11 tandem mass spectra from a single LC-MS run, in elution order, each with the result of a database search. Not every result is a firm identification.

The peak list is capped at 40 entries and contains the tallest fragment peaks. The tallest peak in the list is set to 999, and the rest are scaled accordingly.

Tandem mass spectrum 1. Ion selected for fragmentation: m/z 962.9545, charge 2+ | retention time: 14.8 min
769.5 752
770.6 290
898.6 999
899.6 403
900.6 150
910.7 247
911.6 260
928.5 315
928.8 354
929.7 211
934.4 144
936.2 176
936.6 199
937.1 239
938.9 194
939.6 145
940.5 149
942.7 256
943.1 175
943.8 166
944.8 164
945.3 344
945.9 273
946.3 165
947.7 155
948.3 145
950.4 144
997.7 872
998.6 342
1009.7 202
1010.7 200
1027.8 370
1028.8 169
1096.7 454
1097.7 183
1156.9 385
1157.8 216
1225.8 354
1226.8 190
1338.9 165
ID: none found
Neutral mass: 1923.894 Da

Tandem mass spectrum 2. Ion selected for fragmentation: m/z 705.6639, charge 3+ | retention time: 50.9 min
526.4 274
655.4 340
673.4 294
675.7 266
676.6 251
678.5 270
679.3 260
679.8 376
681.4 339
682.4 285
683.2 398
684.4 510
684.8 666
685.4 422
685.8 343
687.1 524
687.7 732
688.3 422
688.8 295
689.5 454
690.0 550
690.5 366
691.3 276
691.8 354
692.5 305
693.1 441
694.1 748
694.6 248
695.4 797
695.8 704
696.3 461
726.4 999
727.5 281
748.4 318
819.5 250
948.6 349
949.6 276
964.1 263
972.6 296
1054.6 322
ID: no confident match
Neutral mass: 2113.970 Da

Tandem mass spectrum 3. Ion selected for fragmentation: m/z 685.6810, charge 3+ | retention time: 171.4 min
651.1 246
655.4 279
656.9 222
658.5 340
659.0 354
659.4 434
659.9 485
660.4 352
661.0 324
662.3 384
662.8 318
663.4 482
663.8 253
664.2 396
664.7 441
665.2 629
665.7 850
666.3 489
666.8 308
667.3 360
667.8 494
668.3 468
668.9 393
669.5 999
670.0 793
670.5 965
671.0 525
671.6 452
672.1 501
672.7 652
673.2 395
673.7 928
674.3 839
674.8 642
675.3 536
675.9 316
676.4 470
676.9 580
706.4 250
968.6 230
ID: VEIEALFD(me)GVDFSETLTR (15%) / VEIE(me)ALFDGVDFSETLTR (10%) / VE(me)IEALFDGVDFSETLTR (10%)
The peaks do not settle the modification site.
Neutral mass: 2054.021 Da
Peak assignments, taking the likeliest candidate:
651.1 246 ?
655.4 279 b6
656.9 222 ?
658.5 340 ?
659.0 354 ?
659.4 434 ?
659.9 485 ?
660.4 352 ?
661.0 324 ?
662.3 384 ?
662.8 318 ?
663.4 482 ?
663.8 253 ?
664.2 396 ?
664.7 441 ?
665.2 629 ?
665.7 850 ?
666.3 489 ?
666.8 308 ?
667.3 360 ?
667.8 494 ?
668.3 468 ?
668.9 393 ?
669.5 999 ?
670.0 793 ?
670.5 965 ?
671.0 525 ?
671.6 452 ?
672.1 501 ?
672.7 652 ?
673.2 395 ?
673.7 928 ?
674.3 839 ?
674.8 642 ?
675.3 536 ?
675.9 316 ?
676.4 470 ?
676.9 580 ?
706.4 250 y6
968.6 230 y8

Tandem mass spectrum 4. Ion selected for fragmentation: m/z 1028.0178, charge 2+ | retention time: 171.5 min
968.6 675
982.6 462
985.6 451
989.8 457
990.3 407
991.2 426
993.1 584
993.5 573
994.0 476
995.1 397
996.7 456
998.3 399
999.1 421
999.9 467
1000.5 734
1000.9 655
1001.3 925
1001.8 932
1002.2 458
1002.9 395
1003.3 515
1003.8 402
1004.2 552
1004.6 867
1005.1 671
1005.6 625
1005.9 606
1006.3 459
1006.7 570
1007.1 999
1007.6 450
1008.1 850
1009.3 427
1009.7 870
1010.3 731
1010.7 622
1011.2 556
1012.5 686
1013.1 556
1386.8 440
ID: VE(me)IEALFDGVDFSETLTR (15%) / VEIE(me)ALFDGVDFSETLTR (15%)
The peaks do not settle the modification site.
Neutral mass: 2054.021 Da
Peak assignments, taking the likeliest candidate:
968.6 675 y8
982.6 462 ?
985.6 451 ?
989.8 457 ?
990.3 407 ?
991.2 426 ?
993.1 584 ?
993.5 573 ?
994.0 476 ?
995.1 397 ?
996.7 456 ?
998.3 399 ?
999.1 421 ?
999.9 467 ?
1000.5 734 ?
1000.9 655 ?
1001.3 925 ?
1001.8 932 ?
1002.2 458 ?
1002.9 395 ?
1003.3 515 ?
1003.8 402 ?
1004.2 552 ?
1004.6 867 ?
1005.1 671 ?
1005.6 625 ?
1005.9 606 ?
1006.3 459 ?
1006.7 570 ?
1007.1 999 ?
1007.6 450 ?
1008.1 850 ?
1009.3 427 ?
1009.7 870 ?
1010.3 731 ?
1010.7 622 ?
1011.2 556 ?
1012.5 686 ?
1013.1 556 ?
1386.8 440 y12

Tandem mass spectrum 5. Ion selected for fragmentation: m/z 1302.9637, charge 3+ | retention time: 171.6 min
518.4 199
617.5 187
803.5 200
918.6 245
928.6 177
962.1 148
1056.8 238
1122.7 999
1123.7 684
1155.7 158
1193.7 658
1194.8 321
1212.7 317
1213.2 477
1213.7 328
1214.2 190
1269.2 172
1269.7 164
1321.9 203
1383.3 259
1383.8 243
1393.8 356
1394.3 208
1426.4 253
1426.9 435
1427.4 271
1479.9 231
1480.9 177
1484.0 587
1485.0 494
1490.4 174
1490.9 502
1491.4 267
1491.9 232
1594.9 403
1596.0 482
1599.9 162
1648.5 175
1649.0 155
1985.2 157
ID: QNPATAVSFMQTTC(cam)LGSSFSPPRHLQVSC(cam)VATNPSK at M+1 (35%) / DSVESATEINPHENLGEVRAVEDKPNNDSIKVDER at M+1 (5%)
Another sequence also explains some of the peaks.
Neutral mass: 3905.869 Da (M+1 peak)
Peak assignments, taking the likeliest candidate:
518.4 199 ?
617.5 187 y6
803.5 200 ?
918.6 245 ?
928.6 177 ?
962.1 148 ?
1056.8 238 y19 2+
1122.7 999 ?
1123.7 684 ?
1155.7 158 b22 2+
1193.7 658 ?
1194.8 321 ?
1212.7 317 ?
1213.2 477 ?
1213.7 328 ?
1214.2 190 ?
1269.2 172 ?
1269.7 164 ?
1321.9 203 ?
1383.3 259 ?
1383.8 243 ?
1393.8 356 ?
1394.3 208 ?
1426.4 253 ?
1426.9 435 ?
1427.4 271 ?
1479.9 231 ?
1480.9 177 ?
1484.0 587 ?
1485.0 494 ?
1490.4 174 ?
1490.9 502 ?
1491.4 267 ?
1491.9 232 ?
1594.9 403 ?
1596.0 482 b29 2+
1599.9 162 ?
1648.5 175 ?
1649.0 155 ?
1985.2 157 ?

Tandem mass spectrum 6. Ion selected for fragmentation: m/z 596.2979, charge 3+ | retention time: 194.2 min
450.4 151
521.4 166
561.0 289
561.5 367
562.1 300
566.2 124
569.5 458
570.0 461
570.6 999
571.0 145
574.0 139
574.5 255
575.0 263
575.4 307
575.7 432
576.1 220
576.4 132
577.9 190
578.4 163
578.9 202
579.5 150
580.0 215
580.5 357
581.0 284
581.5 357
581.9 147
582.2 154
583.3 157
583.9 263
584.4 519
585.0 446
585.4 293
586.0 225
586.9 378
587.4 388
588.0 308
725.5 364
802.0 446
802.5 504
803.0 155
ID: unassigned
Neutral mass: 1785.872 Da

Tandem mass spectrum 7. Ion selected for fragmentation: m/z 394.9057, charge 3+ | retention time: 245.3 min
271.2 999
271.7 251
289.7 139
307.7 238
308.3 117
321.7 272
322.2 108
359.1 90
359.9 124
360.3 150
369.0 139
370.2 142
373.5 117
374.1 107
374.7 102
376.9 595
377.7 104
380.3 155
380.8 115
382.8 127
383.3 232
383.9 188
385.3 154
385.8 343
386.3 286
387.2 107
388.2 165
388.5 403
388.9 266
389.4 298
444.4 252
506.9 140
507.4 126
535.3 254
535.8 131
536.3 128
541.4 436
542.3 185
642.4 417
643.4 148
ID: no peptide assigned
Neutral mass: 1181.695 Da

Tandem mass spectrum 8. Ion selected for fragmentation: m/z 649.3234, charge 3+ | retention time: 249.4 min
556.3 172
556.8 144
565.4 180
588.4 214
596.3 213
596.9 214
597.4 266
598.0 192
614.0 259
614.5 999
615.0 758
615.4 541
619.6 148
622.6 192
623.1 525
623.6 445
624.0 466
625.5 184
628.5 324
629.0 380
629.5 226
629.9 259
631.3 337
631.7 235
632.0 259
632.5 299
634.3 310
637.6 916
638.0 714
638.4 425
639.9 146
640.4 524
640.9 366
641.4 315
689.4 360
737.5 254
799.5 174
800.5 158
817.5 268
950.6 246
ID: no peptide assigned
Neutral mass: 1944.948 Da

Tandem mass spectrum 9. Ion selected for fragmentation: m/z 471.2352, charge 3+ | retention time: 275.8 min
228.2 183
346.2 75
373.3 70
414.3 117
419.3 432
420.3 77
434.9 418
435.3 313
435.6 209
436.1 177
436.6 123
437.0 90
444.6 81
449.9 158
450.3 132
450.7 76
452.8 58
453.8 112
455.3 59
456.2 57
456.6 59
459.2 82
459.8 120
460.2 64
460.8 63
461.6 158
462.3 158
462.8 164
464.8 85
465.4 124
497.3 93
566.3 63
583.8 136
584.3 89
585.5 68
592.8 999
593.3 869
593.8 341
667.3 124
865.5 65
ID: VKPFIC(cam)TM(ox)PM(ox)R (50%) / VKPFIC(cam)TM(ox)P(ox)MR (20%)
The peaks do not settle the modification site.
Neutral mass: 1410.684 Da
Peak assignments, taking the likeliest candidate:
228.2 183 b2
346.2 75 ?
373.3 70 b6 2+
414.3 117 y6 2+
419.3 432 y3
420.3 77 y3 isotope
434.9 418 ?
435.3 313 ?
435.6 209 ?
436.1 177 ?
436.6 123 ?
437.0 90 ?
444.6 81 ?
449.9 158 ?
450.3 132 ?
450.7 76 ?
452.8 58 ?
453.8 112 ?
455.3 59 b4-NH3
456.2 57 ?
456.6 59 ?
459.2 82 ?
459.8 120 ?
460.2 64 ?
460.8 63 ?
461.6 158 ?
462.3 158 ?
462.8 164 ?
464.8 85 ?
465.4 124 p-H2O 3+
497.3 93 b8 2+
566.3 63 y4
583.8 136 y9-H2O 2+
584.3 89 ?
585.5 68 ?
592.8 999 y9 2+
593.3 869 ?
593.8 341 ?
667.3 124 y5
865.5 65 ?

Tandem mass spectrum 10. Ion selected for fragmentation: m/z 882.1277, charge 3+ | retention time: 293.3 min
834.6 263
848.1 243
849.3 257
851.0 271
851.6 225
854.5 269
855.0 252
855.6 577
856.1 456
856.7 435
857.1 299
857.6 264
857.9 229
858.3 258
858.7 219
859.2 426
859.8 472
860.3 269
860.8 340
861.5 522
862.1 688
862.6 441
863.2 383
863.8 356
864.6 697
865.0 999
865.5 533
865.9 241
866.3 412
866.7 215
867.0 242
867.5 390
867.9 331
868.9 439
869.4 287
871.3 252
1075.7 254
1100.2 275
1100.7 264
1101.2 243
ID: no reliable match
Neutral mass: 2643.361 Da

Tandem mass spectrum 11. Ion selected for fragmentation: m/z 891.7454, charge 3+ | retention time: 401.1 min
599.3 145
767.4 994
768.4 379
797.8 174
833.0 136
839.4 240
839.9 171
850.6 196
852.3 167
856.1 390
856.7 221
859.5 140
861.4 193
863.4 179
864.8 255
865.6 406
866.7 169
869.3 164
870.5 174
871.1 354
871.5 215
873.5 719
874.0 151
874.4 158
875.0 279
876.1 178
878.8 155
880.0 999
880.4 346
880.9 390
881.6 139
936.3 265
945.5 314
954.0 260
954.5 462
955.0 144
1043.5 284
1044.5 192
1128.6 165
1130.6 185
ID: AYHEQLSVAEITNSSFEPASM(ox)M(ox)AK (30%)
Neutral mass: 2672.214 Da
Peak assignments:
599.3 145 y5
767.4 994 y7
768.4 379 y7 isotope
797.8 174 ?
833.0 136 ?
839.4 240 ?
839.9 171 ?
850.6 196 ?
852.3 167 ?
856.1 390 ?
856.7 221 ?
859.5 140 ?
861.4 193 ?
863.4 179 ?
864.8 255 ?
865.6 406 ?
866.7 169 ?
869.3 164 ?
870.5 174 ?
871.1 354 ?
871.5 215 ?
873.5 719 y16 2+
874.0 151 ?
874.4 158 ?
875.0 279 ?
876.1 178 ?
878.8 155 ?
880.0 999 ?
880.4 346 ?
880.9 390 ?
881.6 139 ?
936.3 265 ?
945.5 314 ?
954.0 260 b17 2+
954.5 462 ?
955.0 144 ?
1043.5 284 y9
1044.5 192 y9 isotope
1128.6 165 b10
1130.6 185 y10

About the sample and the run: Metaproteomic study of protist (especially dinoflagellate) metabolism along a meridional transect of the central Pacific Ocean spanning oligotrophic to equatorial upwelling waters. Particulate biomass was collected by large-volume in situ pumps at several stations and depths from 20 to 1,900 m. Conditions of this sample: organism: marine plankton community; material: particulate biomass on filter; setting: 300 m depth; station: 5. Digestion was done with trypsin. Acquisition instrument: Orbitrap Fusion. MS2 resolution: low (0.5 m/z tolerance).